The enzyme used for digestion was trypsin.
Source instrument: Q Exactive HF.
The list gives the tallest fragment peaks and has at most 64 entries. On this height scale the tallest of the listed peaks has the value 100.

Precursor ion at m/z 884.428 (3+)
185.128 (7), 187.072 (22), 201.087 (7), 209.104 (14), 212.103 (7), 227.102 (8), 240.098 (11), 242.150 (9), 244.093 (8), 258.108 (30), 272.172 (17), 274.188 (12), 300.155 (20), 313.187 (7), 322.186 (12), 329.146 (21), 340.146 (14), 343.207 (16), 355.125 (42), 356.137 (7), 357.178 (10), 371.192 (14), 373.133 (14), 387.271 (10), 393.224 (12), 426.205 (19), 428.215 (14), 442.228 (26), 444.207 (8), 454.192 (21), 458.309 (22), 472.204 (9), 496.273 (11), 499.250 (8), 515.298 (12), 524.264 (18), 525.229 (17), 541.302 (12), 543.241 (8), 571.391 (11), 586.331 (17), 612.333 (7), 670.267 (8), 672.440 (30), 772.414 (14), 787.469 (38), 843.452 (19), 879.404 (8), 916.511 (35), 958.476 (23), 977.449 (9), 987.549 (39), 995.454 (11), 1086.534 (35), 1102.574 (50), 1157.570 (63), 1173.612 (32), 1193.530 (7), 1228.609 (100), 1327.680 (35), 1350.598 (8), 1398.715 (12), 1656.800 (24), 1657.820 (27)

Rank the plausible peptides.
EGADVAIAHMPEEQADAEDTLALVR, secure, 99%

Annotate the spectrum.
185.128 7 internal-AI
187.072 22 b(2)
201.087 7 internal-AE
209.104 14 internal-AH
212.103 7 none
227.102 8 internal-PE
240.098 11 b(3)-H2O
242.150 9 none
244.093 8 internal-GAD
258.108 30 b(3)
272.172 17 none
274.188 12 y(2)
300.155 20 none
313.187 7 none
322.186 12 internal-IAH
329.146 21 internal-EQA
340.146 14 internal-AHM
343.207 16 none
355.125 42 b(4)-H2O
356.137 7 none
357.178 10 internal-ADVA
371.192 14 none
373.133 14 b(4)
387.271 10 y(3)
393.224 12 internal-AIAH
426.205 19 none
428.215 14 none
442.228 26 none
444.207 8 a(5)
454.192 21 b(5)-H2O
458.309 22 y(4)
472.204 9 b(5)
496.273 11 none
499.250 8 none
515.298 12 none
524.264 18 none
525.229 17 b(6)-H2O
541.302 12 none
543.241 8 b(6)
571.391 11 y(5)
586.331 17 none
612.333 7 none
670.267 8 internal-PEEQAD
672.440 30 y(6)
772.414 14 none
787.469 38 y(7)
843.452 19 none
879.404 8 none
916.511 35 y(8)
958.476 23 none
977.449 9 b(10)-H2O
987.549 39 y(9)
995.454 11 b(10)
1086.534 35 none
1102.574 50 y(10)
1157.570 63 none
1173.612 32 y(11)
1193.530 7 none
1228.609 100 none
1327.680 35 none
1350.598 8 b(13)
1398.715 12 none
1656.800 24 y(15)
1657.820 27 none

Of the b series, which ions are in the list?
b2, b3, b4, b5, b6, b10 and b13.

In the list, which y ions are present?
y2, y3, y4, y5, y6, y7, y8, y9, y10, y11 and y15.

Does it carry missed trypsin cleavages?
Missed cleavages: none.